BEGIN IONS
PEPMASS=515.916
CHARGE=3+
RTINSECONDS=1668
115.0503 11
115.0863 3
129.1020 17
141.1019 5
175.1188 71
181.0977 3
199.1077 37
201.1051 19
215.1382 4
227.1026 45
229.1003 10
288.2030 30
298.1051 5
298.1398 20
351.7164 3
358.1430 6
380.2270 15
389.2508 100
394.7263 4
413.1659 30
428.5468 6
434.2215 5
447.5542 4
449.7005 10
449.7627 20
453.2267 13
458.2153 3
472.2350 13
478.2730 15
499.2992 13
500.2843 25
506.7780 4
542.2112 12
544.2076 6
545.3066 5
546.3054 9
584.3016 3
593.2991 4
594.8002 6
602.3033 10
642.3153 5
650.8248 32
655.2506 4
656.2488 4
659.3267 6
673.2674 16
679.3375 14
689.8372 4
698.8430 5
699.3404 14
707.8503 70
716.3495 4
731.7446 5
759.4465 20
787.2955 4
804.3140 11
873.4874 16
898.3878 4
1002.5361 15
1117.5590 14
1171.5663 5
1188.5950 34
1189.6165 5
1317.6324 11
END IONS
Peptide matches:
* MPEADENK(gg)QTIR | very strong
PTMs: a diglycine remnant of ubiquitin on K8
Formula: C62H104N20O24S
Calculated mass: 1544.7253 Da
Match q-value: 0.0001
Species: Mus musculus
Residues the ladder does not order: K8-Q9
Peak identities: 175.12 = y1 | 199.11 = int PE-CO | 201.11 = a2 | 215.14 = int TI | 227.10 = int PE | 229.10 = b2 | 288.20 = y2 | 298.14 = int PEA | 358.14 = b3 | 380.23 = y5²⁺ | 389.25 = y3 | 413.17 = int PEAD | 472.24 = y11³⁺ | 499.30 = y4-H2O | 500.28 = y4-NH3 | 542.21 = int PEADE | 544.21 = b5 | 594.80 = y9²⁺ | 656.25 = int PEADEN | 659.33 = y10²⁺ | 698.84 = y11-H2O²⁺ | 699.34 = y11-NH3²⁺ | 707.85 = y11²⁺ | 759.45 = y5 | 787.30 = b7 | 873.49 = y6 | 1002.54 = y7 | 1117.56 = y8 | 1171.57 = y9-NH3 | 1188.60 = y9 | 1317.63 = y10

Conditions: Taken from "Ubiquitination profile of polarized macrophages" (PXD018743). Sample organism: Mus musculus. Conditions of this sample: material: macrophages; treatment: vehicle (PBS); extract: K-ε-GG ubiquitin remnant peptide enrichment. Enzymatic digestion was performed using trypsin. Peptides were fragmented with HCD and the spectra were recorded on Q Exactive.